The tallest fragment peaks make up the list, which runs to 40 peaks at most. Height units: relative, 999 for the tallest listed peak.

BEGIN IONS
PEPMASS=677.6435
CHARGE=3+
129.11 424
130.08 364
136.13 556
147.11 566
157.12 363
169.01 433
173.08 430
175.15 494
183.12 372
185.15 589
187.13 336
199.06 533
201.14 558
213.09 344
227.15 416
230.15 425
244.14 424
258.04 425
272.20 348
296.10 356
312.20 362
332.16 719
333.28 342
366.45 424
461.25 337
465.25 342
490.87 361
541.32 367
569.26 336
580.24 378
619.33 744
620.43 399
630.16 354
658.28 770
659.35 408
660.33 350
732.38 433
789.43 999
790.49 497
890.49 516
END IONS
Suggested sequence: no reliable match
Neutral mass: 2029.909 Da

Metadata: Source organism: Mus musculus. Instrument for these spectra: Orbitrap Fusion Lumos. Fragment m/z values are accurate only to about 0.5.